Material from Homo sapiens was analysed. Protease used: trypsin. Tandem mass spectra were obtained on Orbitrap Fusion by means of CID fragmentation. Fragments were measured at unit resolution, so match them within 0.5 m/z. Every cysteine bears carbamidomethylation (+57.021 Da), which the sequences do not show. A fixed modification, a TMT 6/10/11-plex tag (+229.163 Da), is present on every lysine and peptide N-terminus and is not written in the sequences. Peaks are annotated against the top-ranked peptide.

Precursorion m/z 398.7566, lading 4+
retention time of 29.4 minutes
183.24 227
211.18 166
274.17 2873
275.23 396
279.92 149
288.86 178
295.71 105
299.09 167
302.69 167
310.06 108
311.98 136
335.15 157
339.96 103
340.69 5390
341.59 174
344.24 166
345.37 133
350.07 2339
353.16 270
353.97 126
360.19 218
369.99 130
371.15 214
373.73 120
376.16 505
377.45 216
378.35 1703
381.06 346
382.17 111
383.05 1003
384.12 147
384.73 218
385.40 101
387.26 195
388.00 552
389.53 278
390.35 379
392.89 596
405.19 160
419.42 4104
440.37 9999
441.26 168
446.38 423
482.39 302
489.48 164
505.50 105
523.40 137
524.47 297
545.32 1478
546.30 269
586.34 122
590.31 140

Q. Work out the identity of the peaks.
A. 274.17 [y2 +VR], 446.38 [y4 +GD], 545.32 [y5 +V], 378.35 [y7^2+ +PI], 419.42 [b3^2+ +IKH], 524.47 [b5^2+ +PI], 350.07 [b5^3+], 383.05 [b6^3+ +V], 440.37 [b8^3+ +GD], 546.30 [y5 iso1]

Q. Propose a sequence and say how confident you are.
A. IKHPIVGDVR 95%

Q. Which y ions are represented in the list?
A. y2, y4, y5 and y7.

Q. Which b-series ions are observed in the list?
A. b3, b5, b6 and b8.